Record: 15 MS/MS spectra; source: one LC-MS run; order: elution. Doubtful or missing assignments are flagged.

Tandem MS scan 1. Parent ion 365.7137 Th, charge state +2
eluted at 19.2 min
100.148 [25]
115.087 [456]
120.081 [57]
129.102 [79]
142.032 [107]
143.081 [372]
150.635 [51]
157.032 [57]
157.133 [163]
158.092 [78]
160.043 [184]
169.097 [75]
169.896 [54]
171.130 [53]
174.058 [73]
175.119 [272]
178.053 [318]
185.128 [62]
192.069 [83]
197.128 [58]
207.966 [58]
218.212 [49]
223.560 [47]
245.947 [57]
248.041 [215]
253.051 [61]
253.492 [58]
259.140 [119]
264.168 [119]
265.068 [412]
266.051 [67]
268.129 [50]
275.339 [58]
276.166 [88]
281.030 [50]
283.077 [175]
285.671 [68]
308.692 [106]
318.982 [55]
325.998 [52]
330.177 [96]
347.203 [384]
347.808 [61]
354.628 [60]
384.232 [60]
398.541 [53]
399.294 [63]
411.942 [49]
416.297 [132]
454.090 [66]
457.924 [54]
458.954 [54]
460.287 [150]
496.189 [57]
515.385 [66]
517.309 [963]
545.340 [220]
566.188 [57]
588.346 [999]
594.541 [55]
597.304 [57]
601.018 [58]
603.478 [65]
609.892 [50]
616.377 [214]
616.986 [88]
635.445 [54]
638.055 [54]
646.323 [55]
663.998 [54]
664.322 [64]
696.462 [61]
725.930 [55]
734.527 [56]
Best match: AAAGLATR, 95%
Molecular formula: C30H55N11O10 | Bond coverage: 6 of 7 | Observed mass: 729.413 Da
Fragment annotation: {"175.119": "y1", "276.166": "y2", "347.203": "y3", "460.287": "y4", "517.309": "y5", "588.346": "y6", "143.081": "b2", "158.092": "y1-NH3", "259.140": "y2-NH3", "330.177": "y3-NH3", "285.671": "y6-H2O++", "115.087": "a2", "157.133": "int(LA-CO)", "185.128": "int(LA)"}

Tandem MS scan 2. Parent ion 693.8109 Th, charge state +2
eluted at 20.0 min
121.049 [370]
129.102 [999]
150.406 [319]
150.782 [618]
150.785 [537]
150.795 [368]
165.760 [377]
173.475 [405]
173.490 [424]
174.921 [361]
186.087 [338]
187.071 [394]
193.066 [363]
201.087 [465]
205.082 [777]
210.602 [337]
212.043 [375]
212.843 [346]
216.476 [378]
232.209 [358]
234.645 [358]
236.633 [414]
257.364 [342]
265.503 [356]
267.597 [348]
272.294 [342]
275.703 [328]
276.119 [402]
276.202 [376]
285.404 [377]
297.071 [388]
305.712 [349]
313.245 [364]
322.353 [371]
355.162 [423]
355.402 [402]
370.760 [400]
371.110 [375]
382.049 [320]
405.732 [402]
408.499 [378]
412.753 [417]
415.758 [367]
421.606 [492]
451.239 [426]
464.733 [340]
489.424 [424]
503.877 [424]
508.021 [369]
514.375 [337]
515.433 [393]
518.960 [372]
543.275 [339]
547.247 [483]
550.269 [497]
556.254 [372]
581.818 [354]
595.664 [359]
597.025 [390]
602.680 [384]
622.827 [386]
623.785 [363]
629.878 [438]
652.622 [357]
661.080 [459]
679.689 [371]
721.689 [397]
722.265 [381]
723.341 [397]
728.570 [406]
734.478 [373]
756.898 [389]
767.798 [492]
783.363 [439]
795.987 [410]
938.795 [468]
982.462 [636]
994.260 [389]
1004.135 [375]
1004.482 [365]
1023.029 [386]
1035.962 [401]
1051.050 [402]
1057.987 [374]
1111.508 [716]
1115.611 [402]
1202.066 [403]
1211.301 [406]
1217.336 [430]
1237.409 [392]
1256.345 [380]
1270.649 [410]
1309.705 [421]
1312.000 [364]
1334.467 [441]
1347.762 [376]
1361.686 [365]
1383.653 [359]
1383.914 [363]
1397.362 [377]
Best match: GQKPAEGDGAAEADA, 90%
Molecular formula: C55H87N17O25 | Bond coverage: 5 of 14 | Observed mass: 1385.607 Da
Fragment annotation: {"205.082": "y2", "276.119": "y3", "186.087": "b2", "783.363": "b8", "982.462": "b11", "1111.508": "b12", "556.254": "b12++", "187.071": "y2-H2O", "547.247": "b12-H2O++"}

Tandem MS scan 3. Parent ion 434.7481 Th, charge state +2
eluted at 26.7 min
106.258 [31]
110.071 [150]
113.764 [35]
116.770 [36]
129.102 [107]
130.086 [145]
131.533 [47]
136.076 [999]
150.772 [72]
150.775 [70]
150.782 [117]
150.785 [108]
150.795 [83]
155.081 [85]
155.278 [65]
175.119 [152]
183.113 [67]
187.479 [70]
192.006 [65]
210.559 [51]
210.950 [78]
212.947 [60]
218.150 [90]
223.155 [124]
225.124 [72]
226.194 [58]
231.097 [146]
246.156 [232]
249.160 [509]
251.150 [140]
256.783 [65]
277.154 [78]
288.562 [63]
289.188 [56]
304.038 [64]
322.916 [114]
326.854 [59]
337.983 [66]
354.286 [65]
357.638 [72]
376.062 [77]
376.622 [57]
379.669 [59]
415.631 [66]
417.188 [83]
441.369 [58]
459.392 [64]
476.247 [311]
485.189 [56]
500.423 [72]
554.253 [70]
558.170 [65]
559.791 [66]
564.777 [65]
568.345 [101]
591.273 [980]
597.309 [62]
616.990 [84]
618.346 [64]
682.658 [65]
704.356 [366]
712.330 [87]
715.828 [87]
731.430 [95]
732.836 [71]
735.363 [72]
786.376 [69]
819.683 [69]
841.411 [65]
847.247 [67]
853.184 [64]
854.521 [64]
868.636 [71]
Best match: HLLDTAAK, 90%
Molecular formula: C38H65N11O12 | Bond coverage: 4 of 7 | Observed mass: 867.482 Da
Fragment annotation: {"218.150": "y2", "289.188": "y3", "618.346": "y6", "731.430": "y7", "251.150": "b2", "129.102": "y1-H2O", "130.086": "y1-NH3", "223.155": "a2", "110.071": "imm(H)"}

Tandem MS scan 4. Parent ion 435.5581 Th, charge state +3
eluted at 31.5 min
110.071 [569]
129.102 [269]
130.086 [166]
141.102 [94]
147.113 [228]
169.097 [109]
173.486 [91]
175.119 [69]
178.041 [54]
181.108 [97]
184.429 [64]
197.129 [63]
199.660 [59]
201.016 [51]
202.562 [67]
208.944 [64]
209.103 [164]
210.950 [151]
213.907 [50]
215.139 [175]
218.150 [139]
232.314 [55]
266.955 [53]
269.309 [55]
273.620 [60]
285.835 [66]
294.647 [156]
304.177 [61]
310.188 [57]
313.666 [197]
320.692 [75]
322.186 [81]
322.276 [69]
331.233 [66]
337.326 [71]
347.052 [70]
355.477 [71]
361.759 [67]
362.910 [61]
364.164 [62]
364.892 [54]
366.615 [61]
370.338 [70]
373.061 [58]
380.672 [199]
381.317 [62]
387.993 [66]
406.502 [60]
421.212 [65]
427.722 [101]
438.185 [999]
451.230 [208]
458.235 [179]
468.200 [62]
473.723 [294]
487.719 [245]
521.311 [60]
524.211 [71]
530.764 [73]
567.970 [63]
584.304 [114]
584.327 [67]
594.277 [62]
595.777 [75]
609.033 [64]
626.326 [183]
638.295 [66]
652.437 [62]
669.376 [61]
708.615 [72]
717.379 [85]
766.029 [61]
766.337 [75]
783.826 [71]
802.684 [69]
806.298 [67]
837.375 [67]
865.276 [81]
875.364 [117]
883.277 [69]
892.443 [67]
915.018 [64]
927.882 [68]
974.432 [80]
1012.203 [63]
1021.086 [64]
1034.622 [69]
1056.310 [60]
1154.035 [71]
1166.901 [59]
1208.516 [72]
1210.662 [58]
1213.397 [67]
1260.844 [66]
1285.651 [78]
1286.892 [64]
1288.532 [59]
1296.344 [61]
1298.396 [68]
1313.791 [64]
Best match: HALEHGDDVLAK, 99%
Molecular formula: C56H89N17O19 | Bond coverage: 10 of 11 | Observed mass: 1303.652 Da
Fragment annotation: {"147.113": "y1", "218.150": "y2", "331.233": "y3", "717.379": "y7", "427.722": "y8++", "584.304": "y11++", "209.103": "b2", "322.186": "b3", "451.230": "b4", "294.647": "b5++", "380.672": "b7++", "875.364": "b8", "438.185": "b8++", "974.432": "b9", "487.719": "b9++", "129.102": "y1-H2O", "130.086": "y1-NH3", "304.177": "b3-H2O", "181.108": "a2", "110.071": "imm(H)"}

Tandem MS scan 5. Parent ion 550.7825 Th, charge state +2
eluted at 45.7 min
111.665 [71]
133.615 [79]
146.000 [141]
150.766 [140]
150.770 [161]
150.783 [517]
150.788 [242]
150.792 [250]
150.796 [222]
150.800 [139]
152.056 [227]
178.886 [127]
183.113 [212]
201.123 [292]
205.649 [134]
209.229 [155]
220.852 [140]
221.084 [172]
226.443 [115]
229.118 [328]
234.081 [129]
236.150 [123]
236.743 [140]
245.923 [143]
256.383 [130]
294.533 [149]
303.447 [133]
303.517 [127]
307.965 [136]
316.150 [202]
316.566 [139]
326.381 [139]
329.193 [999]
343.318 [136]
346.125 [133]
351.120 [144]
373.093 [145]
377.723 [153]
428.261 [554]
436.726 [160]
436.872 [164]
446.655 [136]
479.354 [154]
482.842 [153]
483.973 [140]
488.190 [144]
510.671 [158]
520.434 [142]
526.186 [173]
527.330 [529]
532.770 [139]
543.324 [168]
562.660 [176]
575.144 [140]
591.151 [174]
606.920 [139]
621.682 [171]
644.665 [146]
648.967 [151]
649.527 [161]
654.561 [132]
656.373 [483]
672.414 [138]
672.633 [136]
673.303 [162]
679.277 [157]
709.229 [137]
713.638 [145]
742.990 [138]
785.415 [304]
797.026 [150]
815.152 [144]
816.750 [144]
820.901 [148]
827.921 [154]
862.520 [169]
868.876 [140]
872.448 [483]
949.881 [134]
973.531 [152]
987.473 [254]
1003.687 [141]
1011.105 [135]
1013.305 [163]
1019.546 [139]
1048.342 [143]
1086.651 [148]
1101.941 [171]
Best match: LDSEEVVPGR, 99%
Molecular formula: C46H77N13O18 | Bond coverage: 7 of 9 | Observed mass: 1099.550 Da
Fragment annotation: {"329.193": "y3", "428.261": "y4", "527.330": "y5", "656.373": "y6", "785.415": "y7", "872.448": "y8", "436.726": "y8++", "987.473": "y9", "229.118": "b2", "316.150": "b3", "673.303": "b6", "201.123": "a2", "346.125": "int(SEE)"}

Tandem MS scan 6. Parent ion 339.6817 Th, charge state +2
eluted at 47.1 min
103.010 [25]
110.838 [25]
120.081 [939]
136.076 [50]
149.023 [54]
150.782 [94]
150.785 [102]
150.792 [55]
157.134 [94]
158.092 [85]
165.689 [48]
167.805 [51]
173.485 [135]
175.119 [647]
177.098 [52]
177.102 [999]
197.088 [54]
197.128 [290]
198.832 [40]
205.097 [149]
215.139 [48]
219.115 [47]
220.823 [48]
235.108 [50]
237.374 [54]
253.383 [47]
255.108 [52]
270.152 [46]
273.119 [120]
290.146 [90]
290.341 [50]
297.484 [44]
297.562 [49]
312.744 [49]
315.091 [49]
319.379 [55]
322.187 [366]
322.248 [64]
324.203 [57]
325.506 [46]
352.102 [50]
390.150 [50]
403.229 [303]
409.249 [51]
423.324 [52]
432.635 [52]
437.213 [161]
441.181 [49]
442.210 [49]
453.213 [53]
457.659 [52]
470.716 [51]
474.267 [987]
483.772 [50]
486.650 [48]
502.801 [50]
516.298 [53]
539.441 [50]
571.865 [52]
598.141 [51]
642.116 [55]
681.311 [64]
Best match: unidentified
Observed mass: 677.349 Da

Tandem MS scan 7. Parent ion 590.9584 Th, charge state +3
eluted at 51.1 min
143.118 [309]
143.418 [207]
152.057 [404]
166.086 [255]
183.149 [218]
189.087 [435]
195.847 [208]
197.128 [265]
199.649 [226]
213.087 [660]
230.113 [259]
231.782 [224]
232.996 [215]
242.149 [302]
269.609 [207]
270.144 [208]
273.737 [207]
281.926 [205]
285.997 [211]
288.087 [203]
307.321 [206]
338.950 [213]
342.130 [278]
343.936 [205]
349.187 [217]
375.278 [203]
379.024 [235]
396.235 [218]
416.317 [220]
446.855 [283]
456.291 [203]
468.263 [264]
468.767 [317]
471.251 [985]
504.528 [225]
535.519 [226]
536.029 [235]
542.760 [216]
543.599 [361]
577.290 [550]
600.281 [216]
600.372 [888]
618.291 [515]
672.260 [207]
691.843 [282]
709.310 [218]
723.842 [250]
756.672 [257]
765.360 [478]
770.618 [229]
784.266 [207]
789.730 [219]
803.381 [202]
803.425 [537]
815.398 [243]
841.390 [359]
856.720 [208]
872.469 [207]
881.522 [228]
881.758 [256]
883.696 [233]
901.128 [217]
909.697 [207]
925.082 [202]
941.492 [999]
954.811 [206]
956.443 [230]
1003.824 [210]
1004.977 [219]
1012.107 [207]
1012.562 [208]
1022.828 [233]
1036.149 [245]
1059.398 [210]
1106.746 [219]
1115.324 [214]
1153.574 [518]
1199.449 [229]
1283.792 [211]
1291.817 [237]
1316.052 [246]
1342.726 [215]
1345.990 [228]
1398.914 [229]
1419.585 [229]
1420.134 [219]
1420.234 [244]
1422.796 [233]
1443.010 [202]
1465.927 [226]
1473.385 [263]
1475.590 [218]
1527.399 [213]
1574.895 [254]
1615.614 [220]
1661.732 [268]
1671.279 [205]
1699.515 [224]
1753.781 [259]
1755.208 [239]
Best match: AAVM[Oxidation]TQPDPEDPLKDK, 90%
Molecular formula: C75H123N19O28S | Bond coverage: 6 of 15 | Observed mass: 1769.853 Da
Fragment annotation: {"600.372": "y5", "941.492": "y8", "471.251": "y8++", "1153.574": "y10", "577.290": "y10++", "691.843": "y12++", "765.360": "y13++", "543.599": "y14+++", "242.149": "b3", "618.291": "b6", "600.281": "b6-H2O", "342.130": "int(DPE)"}

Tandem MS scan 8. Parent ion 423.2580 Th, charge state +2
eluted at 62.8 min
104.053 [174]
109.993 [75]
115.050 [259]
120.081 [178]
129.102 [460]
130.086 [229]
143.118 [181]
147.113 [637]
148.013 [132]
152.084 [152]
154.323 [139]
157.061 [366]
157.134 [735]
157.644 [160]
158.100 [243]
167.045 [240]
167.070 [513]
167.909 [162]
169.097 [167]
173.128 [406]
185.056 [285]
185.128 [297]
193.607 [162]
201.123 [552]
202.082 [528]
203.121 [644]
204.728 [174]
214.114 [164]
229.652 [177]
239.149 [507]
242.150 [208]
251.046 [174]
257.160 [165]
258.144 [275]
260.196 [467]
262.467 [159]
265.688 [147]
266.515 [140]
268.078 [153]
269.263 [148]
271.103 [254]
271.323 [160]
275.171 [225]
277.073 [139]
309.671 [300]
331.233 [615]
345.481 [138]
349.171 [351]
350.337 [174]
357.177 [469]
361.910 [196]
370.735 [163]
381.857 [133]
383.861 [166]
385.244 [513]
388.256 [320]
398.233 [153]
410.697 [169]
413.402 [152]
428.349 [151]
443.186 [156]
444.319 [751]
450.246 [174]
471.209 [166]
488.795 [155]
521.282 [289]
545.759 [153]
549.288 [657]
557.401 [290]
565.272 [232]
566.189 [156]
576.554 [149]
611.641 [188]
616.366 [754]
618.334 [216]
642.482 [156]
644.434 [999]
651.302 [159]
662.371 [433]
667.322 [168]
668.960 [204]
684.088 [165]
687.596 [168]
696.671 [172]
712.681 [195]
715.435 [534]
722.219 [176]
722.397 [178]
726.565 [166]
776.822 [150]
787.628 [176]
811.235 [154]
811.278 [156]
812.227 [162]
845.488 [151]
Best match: SNSLLAIK, 99%
Molecular formula: C37H68N10O12 | Bond coverage: 6 of 7 | Observed mass: 844.501 Da
Fragment annotation: {"147.113": "y1", "260.196": "y2", "331.233": "y3", "444.319": "y4", "557.401": "y5", "644.434": "y6", "202.082": "b2", "129.102": "y1-H2O", "130.086": "y1-NH3", "370.735": "y7-H2O++", "185.056": "b2-NH3", "271.103": "b3-H2O", "385.244": "int(SLLA)"}

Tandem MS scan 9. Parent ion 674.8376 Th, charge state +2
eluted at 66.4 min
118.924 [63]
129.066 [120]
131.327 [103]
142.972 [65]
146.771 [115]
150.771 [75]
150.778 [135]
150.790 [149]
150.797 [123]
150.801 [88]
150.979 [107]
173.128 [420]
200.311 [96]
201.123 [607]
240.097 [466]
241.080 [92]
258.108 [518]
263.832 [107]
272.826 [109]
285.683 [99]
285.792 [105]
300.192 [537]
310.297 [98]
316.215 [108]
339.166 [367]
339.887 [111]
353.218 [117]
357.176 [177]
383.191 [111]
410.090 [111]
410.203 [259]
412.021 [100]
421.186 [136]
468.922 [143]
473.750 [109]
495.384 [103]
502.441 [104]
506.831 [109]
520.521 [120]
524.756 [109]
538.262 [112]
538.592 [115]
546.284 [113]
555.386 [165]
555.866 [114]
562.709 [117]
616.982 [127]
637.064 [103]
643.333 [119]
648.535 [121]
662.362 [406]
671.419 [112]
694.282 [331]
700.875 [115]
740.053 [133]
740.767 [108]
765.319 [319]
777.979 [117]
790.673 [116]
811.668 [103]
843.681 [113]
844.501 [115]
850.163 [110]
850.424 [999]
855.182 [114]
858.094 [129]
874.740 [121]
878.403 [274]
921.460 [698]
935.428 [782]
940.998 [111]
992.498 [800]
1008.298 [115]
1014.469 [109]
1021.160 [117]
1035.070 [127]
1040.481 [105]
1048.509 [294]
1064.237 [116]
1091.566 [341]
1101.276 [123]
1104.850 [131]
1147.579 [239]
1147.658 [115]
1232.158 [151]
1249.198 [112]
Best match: EQVAAGMGIYGPR, 90%
Molecular formula: C58H93N17O18S | Bond coverage: 5 of 12 | Observed mass: 1347.661 Da
Fragment annotation: {"662.362": "y6", "850.424": "y8", "921.460": "y9", "992.498": "y10", "1091.566": "y11", "546.284": "y11++", "258.108": "b2", "357.176": "b3", "240.097": "b2-H2O", "241.080": "b2-NH3", "339.166": "b3-H2O", "410.203": "b4-H2O", "538.262": "b6-H2O"}

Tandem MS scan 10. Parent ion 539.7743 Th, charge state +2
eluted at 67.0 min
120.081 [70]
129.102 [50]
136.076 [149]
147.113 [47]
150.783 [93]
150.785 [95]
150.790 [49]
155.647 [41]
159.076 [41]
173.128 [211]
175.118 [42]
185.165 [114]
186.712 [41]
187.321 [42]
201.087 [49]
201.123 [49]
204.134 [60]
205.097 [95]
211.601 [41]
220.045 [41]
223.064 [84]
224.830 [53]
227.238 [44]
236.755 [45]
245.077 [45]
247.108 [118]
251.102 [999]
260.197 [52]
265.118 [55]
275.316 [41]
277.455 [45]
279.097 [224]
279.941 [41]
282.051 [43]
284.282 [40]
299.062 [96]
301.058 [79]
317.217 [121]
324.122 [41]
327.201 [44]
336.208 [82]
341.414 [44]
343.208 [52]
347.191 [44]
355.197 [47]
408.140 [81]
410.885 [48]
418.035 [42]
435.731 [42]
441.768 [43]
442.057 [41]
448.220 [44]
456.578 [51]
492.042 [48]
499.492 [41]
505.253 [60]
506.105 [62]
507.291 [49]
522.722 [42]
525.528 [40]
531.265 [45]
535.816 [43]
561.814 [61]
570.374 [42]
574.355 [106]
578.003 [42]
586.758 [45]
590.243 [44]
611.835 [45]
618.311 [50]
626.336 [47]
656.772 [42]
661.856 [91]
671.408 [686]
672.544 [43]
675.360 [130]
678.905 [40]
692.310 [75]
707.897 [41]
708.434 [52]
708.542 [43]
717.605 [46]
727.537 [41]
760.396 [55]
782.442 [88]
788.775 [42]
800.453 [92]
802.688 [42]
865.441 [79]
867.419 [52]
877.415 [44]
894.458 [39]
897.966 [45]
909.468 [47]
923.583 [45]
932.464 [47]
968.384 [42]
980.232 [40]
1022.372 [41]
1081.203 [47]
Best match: DYEPGSILGK, 99%
Molecular formula: C48H75N11O17 | Bond coverage: 6 of 9 | Observed mass: 1077.534 Da
Fragment annotation: {"147.113": "y1", "204.134": "y2", "317.217": "y3", "574.355": "y6", "671.408": "y7", "336.208": "y7++", "800.453": "y8", "279.097": "b2", "408.140": "b3", "129.102": "y1-H2O", "327.201": "y7-H2O++", "782.442": "y8-H2O", "251.102": "a2", "531.265": "precursor-NH3++", "355.197": "int(PGSI)", "136.076": "imm(Y)"}

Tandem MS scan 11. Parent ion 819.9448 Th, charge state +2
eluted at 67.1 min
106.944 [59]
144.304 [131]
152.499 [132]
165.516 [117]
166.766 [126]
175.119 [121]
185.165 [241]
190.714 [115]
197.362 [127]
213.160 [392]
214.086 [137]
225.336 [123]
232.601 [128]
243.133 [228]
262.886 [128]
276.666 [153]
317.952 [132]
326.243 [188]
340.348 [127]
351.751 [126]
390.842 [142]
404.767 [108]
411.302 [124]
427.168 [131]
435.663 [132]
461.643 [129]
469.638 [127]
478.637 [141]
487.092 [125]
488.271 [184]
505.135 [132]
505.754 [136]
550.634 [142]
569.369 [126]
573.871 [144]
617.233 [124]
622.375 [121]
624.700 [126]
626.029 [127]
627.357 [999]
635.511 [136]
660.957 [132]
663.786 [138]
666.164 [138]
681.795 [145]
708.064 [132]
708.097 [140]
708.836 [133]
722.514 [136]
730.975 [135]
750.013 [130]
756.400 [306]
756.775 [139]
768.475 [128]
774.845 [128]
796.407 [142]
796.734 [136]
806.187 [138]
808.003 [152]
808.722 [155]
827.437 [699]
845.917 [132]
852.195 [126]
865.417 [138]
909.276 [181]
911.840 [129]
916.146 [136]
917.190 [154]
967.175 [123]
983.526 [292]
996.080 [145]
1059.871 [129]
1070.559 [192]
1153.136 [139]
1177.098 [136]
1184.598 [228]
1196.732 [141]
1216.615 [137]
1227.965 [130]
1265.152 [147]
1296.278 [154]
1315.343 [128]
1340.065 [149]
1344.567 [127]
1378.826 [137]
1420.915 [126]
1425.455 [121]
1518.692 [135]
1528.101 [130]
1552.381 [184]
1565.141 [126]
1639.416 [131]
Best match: IVLENSGVAEPQNIR, 99%
Molecular formula: C70H119N21O24 | Bond coverage: 9 of 14 | Observed mass: 1637.875 Da
Fragment annotation: {"175.119": "y1", "627.357": "y5", "756.400": "y6", "827.437": "y7", "983.526": "y9", "1070.559": "y10", "1184.598": "y11", "213.160": "b2", "326.243": "b3", "185.165": "a2"}

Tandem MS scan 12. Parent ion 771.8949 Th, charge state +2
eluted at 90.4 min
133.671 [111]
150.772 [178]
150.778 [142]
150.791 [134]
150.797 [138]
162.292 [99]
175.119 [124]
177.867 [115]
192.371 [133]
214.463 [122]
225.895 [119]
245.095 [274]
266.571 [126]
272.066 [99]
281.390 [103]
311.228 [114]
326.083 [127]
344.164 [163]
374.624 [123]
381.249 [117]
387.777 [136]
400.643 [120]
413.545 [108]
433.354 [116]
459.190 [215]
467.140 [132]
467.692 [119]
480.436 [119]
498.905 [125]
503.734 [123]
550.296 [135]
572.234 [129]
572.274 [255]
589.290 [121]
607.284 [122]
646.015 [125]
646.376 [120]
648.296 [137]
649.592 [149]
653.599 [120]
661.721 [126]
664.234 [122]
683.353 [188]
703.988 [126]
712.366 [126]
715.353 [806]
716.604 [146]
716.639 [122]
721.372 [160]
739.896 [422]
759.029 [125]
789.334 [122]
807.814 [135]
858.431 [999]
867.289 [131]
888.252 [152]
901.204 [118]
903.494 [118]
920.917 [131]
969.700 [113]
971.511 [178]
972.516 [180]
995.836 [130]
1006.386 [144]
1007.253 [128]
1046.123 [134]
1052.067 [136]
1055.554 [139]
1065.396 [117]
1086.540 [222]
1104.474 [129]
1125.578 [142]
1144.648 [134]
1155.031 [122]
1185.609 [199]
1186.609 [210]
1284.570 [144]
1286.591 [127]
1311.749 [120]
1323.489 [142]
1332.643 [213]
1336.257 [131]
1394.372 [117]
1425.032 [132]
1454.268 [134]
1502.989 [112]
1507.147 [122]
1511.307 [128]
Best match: IPM[Oxidation]VDLPLGATEDR, 99%
Molecular formula: C66H111N17O23S | Bond coverage: 8 of 13 | Observed mass: 1541.775 Da
Fragment annotation: {"175.119": "y1", "648.296": "y6", "858.431": "y8", "971.511": "y9", "1086.540": "y10", "1185.609": "y11", "1332.643": "y12", "715.353": "y13++", "572.274": "b5", "683.353": "y13-CH4SO++", "739.896": "precursor-CH4SO++", "344.164": "int(PM[Oxidation]V)", "381.249": "int(LPLG)", "459.190": "int(PM[Oxidation]VD)", "972.516": "y9 isotope", "1186.609": "y11 isotope"}

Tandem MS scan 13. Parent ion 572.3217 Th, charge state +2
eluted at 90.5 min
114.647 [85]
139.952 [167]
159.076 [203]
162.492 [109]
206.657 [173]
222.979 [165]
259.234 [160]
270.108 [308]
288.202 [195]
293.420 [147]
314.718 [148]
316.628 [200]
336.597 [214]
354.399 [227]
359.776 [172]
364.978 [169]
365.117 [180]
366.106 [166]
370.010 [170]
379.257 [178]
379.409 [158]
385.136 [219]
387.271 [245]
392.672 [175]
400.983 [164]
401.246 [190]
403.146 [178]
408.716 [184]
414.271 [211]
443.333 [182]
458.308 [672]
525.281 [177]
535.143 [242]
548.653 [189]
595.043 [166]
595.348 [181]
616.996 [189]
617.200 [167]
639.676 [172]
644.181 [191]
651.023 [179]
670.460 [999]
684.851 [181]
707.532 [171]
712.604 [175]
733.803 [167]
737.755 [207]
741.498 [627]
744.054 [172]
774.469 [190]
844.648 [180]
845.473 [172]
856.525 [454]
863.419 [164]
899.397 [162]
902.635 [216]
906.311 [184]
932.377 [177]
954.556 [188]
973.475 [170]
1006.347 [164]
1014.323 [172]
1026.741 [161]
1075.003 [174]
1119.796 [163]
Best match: ASEDAVLAVLR, 99%
Molecular formula: C49H86N14O17 | Bond coverage: 7 of 10 | Observed mass: 1142.629 Da
Fragment annotation: {"288.202": "y2", "387.271": "y3", "458.308": "y4", "670.460": "y6", "741.498": "y7", "856.525": "y8", "159.076": "b2", "403.146": "b4", "270.108": "b3-H2O", "385.136": "b4-H2O"}

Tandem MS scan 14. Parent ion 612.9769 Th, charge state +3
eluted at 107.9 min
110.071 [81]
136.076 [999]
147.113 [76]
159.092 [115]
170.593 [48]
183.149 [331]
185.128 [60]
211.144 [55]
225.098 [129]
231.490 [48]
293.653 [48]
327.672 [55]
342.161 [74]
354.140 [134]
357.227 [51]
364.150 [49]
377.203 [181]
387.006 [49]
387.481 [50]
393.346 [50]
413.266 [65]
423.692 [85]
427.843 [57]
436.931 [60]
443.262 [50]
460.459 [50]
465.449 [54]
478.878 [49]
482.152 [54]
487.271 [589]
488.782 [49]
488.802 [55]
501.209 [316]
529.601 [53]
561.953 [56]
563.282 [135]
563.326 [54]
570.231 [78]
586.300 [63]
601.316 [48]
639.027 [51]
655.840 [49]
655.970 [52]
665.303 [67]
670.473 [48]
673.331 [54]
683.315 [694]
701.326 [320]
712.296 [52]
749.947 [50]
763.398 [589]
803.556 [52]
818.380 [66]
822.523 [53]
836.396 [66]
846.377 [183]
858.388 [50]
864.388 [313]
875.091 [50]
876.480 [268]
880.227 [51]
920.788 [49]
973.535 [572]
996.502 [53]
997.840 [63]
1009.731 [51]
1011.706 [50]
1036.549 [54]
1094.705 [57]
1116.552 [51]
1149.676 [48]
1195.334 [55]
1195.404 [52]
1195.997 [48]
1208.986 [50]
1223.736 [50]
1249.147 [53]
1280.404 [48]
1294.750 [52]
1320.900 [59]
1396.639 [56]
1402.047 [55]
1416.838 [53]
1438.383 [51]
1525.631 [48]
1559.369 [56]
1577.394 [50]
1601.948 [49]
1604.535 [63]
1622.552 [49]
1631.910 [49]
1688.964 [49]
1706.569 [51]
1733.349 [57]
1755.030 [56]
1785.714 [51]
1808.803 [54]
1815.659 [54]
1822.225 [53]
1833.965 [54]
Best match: HSEFISYPISLWTEK, 99%
Molecular formula: C87H125N19O25 | Bond coverage: 10 of 14 | Observed mass: 1835.909 Da
Fragment annotation: {"147.113": "y1", "377.203": "y3", "563.282": "y4", "763.398": "y6", "876.480": "y7", "973.535": "y8", "487.271": "y8++", "225.098": "b2", "354.140": "b3", "501.209": "b4", "701.326": "b6", "864.388": "b7", "683.315": "b6-H2O", "342.161": "b6-H2O++", "846.377": "b7-H2O", "423.692": "b7-H2O++", "673.331": "a6", "836.396": "a7", "183.149": "int(PI-CO)", "211.144": "int(PI)", "364.150": "int(SEF)", "110.071": "imm(H)", "136.076": "imm(Y)", "159.092": "imm(W)"}

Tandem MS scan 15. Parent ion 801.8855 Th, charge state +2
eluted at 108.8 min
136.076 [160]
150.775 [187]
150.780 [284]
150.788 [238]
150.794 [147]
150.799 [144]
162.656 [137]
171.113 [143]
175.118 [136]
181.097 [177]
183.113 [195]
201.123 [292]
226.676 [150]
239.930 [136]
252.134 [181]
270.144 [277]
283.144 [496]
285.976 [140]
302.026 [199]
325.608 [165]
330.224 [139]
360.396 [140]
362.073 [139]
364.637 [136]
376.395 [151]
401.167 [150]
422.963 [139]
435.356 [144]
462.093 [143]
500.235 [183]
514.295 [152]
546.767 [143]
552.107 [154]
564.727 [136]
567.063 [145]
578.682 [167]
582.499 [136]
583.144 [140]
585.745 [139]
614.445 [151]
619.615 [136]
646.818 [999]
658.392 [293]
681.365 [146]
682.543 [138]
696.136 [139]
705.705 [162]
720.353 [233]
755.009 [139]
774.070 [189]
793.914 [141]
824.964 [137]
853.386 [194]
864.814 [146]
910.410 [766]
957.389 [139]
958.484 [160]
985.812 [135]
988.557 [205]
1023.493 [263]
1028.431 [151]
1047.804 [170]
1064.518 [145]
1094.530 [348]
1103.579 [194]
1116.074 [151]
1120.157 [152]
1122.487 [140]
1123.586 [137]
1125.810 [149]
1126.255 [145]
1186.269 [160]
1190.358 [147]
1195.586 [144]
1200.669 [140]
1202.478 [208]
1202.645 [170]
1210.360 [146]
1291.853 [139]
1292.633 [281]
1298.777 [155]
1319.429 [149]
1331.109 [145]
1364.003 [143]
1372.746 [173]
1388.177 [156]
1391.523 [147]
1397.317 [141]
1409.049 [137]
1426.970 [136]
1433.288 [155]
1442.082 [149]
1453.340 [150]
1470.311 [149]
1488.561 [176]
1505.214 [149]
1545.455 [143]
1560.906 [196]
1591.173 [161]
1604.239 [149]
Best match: YFPTALGVDDFMAR, 99%
Molecular formula: C74H107N17O21S | Bond coverage: 8 of 13 | Observed mass: 1601.756 Da
Fragment annotation: {"175.118": "y1", "853.386": "y7", "910.410": "y8", "1023.493": "y9", "1094.530": "y10", "1195.586": "y11", "1292.633": "y12", "646.818": "y12++", "720.353": "y13++", "283.144": "a2", "252.134": "int(PTA-H2O)", "270.144": "int(PTA)", "136.076": "imm(Y)"}

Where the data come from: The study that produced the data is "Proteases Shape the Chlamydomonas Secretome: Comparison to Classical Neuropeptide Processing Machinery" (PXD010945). The material is from Chlamydomonas reinhardtii. Conditions of this sample: material: soluble secretome of mating gametes; extract: SDS-PAGE gel slice, tryptic digest. The peptides come from proteins digested with trypsin. Mass spectrometer: Orbitrap Fusion.